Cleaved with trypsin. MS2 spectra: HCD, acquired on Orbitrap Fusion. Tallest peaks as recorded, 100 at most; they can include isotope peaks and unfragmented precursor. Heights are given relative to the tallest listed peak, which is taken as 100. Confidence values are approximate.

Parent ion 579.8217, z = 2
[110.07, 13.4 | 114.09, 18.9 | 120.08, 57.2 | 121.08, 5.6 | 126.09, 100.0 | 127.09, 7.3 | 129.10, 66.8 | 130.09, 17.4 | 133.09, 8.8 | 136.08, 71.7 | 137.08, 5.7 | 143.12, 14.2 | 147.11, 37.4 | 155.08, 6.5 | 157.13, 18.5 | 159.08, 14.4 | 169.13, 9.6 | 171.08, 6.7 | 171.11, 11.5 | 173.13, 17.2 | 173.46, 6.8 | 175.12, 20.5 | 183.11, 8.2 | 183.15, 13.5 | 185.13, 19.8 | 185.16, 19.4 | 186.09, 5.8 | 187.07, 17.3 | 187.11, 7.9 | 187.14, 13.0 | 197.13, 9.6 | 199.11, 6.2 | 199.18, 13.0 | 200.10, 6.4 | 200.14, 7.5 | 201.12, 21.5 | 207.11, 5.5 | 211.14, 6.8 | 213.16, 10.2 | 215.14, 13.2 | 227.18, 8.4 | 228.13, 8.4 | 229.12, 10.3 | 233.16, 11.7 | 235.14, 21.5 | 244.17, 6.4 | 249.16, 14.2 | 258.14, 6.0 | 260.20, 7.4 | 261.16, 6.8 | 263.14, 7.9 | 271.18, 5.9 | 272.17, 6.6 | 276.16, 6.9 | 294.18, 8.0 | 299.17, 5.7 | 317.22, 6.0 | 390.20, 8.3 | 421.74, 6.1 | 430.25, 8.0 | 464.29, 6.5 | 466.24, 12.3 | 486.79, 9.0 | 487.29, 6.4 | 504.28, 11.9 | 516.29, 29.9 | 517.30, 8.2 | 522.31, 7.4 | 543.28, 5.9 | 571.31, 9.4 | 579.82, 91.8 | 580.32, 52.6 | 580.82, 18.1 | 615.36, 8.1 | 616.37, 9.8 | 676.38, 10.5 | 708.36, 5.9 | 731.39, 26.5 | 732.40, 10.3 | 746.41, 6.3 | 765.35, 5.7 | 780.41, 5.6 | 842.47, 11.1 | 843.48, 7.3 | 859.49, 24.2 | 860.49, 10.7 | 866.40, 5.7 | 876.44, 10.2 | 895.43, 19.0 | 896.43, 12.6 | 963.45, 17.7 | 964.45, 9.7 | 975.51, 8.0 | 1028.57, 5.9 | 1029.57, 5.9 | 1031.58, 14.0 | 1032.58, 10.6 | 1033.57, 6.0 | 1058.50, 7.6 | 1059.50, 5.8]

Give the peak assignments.
579.82,precursor^2+
129.10,y1-H2O
580.32,precursor^2+ 13C
147.11,y1
731.39,y6
859.49,y7
580.82,precursor^2+ 13C2
130.09,y1-NH3
187.07,b2
159.08,a2
860.49,y7 13C
732.40,y6 13C
616.37,y5
571.31,precursor-NH3^2+
486.79,y8^2+
390.20,y3
430.25,y7^2+
263.14,b5-H2O^2+
522.31,y9^2+
276.16,y2
487.29,y8^2+ 13C
421.74,y7-NH3^2+
258.14,y2-H2O
543.28,b5

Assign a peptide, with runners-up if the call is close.
DALKDLLNEK [99%]

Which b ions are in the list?
b2 and b5.

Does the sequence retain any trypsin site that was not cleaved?
Cleavage did not occur after K4; the total is 1.

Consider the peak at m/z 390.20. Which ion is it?
The peak at m/z 390.20 comes from y3, that is, the last 3 residues (NEK), charge 1+.